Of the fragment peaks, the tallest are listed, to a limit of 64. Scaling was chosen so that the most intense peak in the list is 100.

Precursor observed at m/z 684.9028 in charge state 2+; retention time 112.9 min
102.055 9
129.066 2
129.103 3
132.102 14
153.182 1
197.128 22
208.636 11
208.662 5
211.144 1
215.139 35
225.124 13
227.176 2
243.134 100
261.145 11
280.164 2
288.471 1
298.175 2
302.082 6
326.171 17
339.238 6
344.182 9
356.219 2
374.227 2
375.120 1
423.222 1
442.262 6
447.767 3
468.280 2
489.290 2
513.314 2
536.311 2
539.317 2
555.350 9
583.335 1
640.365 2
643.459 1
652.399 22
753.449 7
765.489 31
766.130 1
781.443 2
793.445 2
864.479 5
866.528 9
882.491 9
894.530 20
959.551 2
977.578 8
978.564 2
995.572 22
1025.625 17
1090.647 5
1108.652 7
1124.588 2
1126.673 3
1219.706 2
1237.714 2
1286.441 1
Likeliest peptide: ELTPLKEALLEI
Est. probability: 99%
Modifications: none; Chemical formula: C63H109N13O20; Monoisotopic mass: 1367.7912 Da; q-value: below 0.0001; Protein: NAD(P)-dependent oxidoreductase (BSQ49_11065, A0A3S6QWX8); Protein positions: 270-281; Protein's organism: Liquorilactobacillus hordei; Stretches of unproven order: E1-L2, P4-A8
Matched peaks:
| m/z | ion |
|---|---|
| 132.102 | y1 |
| 261.145 | y2 |
| 374.227 | y3 |
| 1025.625 | y9 |
| 513.314 | y9^2 |
| 1126.673 | y10 |
| 243.134 | b2 |
| 344.182 | b3 |
| 882.491 | b8 |
| 995.572 | b9 |
| 1108.652 | b10 |
| 1237.714 | b11 |
| 356.219 | y3-18 |
| 225.124 | b2-18 |
| 326.171 | b3-18 |
| 423.222 | b4-18 |
| 536.311 | b5-18 |
| 793.445 | b7-18 |
| 864.479 | b8-18 |
| 977.578 | b9-18 |
| 489.290 | b9-18^2 |
| 1090.647 | b10-18 |
| 1219.706 | b11-18 |
| 102.055 | a1 |
| 215.139 | a2 |
| 211.144 | internal PL |
| 227.176 | internal LL |
| 339.238 | internal PLK |
| 468.280 | internal PLKE |
| 539.317 | internal PLKEA |
| 652.399 | internal PLKEAL |

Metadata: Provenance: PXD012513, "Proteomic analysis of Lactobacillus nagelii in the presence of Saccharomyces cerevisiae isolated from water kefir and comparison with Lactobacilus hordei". The peptides come from proteins digested with trypsin. Instrument: Q Exactive HF; fragmentation: HCD.